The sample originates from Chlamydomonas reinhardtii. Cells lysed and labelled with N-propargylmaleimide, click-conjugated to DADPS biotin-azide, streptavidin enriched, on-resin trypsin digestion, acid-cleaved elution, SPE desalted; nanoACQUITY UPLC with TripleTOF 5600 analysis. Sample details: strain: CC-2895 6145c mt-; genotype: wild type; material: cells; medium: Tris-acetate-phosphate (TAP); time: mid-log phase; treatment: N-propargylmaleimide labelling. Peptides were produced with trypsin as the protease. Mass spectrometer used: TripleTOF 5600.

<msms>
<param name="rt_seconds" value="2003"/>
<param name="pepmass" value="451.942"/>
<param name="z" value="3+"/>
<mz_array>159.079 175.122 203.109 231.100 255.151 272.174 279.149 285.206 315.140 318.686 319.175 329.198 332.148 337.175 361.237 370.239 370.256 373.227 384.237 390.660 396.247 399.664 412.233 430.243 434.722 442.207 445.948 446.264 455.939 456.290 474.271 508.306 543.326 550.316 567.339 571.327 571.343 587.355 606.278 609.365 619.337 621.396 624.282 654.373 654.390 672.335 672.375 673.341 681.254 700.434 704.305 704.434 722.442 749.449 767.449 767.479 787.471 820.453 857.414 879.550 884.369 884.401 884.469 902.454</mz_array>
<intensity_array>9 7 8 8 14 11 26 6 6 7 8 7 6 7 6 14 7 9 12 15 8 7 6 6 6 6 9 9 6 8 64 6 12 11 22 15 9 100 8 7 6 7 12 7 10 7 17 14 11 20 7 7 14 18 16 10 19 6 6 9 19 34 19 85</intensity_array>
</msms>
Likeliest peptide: RKPGQSIITTPR
Probability: 0.99
Modifications: none
Calculated mass: 1352.7888 Da
Matched intensity: 40%
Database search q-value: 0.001
Taxon: Chlamydomonas reinhardtii
Observed mass: 1352.804 Da
What each peak is: 175.12 is y1, 255.15 is y2-NH3, 272.17 is y2, 285.21 is b2, 318.69 is b6-H2O++, 319.18 is b6-NH3++, 373.23 is y3, 384.24 is b7++, 446.26 is p-NH3+++, 474.27 is y4, 550.32 is b5-NH3, 567.34 is b5, 587.36 is y5, 654.37 is b6, 700.43 is y6, 749.45 is b7-H2O, 767.45 is b7, 787.47 is y7